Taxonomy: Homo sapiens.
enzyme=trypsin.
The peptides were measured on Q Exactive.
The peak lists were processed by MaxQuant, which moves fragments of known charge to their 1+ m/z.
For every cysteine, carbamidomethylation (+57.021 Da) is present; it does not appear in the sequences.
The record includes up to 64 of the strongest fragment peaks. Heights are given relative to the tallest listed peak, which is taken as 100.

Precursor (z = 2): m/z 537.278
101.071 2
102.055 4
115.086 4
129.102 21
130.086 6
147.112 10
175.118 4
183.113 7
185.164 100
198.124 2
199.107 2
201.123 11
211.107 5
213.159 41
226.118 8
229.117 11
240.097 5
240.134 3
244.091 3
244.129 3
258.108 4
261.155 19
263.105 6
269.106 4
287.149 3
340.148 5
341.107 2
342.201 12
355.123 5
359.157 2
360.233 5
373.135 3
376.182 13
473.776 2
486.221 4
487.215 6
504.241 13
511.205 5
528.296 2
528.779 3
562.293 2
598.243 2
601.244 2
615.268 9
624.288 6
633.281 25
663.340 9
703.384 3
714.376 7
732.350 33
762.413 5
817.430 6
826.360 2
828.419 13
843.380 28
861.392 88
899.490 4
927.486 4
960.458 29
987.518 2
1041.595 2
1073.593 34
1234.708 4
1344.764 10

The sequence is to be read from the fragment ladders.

Converting the precursor at m/z 537.278 (2+) to neutral mass gives 1072.541 Da.

With water plus a proton (19.018) as the starting point, the y ladder from the C-terminus reads:
y1 147.112: +128.094 = K
y2 261.155: +114.043 = N
y3 376.182: +115.027 = D
y4 504.241: +128.059 = Q
y5 633.281: +129.040 = E
y6 732.350: +99.069 = V
y7 861.392: +129.042 = E
y8 960.458: +99.066 = V
Subtracting the last y ion from MH+: 113.09 = L/I

From the N-terminus, the b series, with one proton (1.007) as its origin:
b2 213.159: +212.152 = a gap that could be L/I + V
b3 342.201: +129.042 = E

IVEVEQDNK matches; calculated mass 1072.540 Da. The masses do not tell L from I, so that choice is not read from the ladders.

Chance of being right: 0.99
Annotation: 185.164: a2, 861.392: y7, 213.159: b2, 732.350: y6, 960.458: y8, 843.380: y7-H2O, 633.281: y5, 129.102: y1-H2O, 261.155: y2, 376.182: y3, 504.241: y4, 342.201: b3, 229.117: int(VE), 201.123: int(VE-CO), 147.112: y1, 615.268: y5-H2O, 487.215: y4-NH3, 130.086: y1-NH3, 355.123: int(EQD-H2O), 240.097: int(EQ-H2O), 211.107: int(VE-H2O), 486.221: int(EVEQ), 258.108: int(EQ), 102.055: imm E, 373.135: int(EQD), 244.091: int(QD), 244.129: y2-NH3, 359.157: y3-NH3, 101.071: imm Q